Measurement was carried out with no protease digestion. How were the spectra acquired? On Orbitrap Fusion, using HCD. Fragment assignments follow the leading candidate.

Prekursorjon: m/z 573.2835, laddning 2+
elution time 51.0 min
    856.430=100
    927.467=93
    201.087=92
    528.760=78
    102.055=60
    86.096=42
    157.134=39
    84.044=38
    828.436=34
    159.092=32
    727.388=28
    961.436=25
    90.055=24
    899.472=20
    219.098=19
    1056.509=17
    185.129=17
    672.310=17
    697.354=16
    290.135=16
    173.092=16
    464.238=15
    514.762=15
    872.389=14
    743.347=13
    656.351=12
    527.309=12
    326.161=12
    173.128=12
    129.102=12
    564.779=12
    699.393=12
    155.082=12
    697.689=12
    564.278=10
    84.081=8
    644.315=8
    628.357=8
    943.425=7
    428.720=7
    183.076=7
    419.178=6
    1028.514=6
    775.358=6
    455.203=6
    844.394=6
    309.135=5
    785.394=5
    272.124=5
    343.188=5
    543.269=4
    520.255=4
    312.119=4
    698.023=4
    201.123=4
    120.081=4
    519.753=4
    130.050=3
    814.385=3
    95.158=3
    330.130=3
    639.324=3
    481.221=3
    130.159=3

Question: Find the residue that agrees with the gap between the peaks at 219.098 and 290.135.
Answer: Gap 71.037: alanine (A), residue mass 71.037.

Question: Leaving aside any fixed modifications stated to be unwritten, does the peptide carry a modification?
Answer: No modification to report.

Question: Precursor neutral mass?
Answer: 1144.552 Da, i.e. (m/z − 1.00728) × 2.

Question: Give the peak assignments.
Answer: 90.055 = y1, 219.098 = y2, 290.135 = y3, 419.178 = y4, 775.358 = y7, 961.436 = y8, 481.221 = y8^2+, 185.129 = b2, 527.309 = b4, 656.351 = b5, 727.388 = b6, 856.430 = b7, 428.720 = b7^2+, 927.467 = b8, 464.238 = b8^2+, 1056.509 = b9, 528.760 = b9^2+, 201.087 = y2-H2O, 272.124 = y3-H2O, 943.425 = y8-H2O, 639.324 = b5-NH3, 519.753 = b9-H2O^2+, 157.134 = a2, 628.357 = a5, 699.393 = a6, 828.436 = a7, 899.472 = a8, 1028.514 = a9, 564.278 = parent-H2O^2+, 312.119 = internal-EAE-H2O, 330.130 = internal-EAE, 343.188 = internal-WR, 543.269 = internal-WREA, 84.044 = E-H2O immonium, 86.096 = L/I immonium, 102.055 = E immonium, 159.092 = W immonium, 520.255 = b9-H2O^2+ isotope, 564.779 = parent-H2O^2+ isotope

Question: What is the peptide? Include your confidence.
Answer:
* ALWREAEAEA (prob. 99%)

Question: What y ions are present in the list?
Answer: y1, y2, y3, y4, y7 and y8.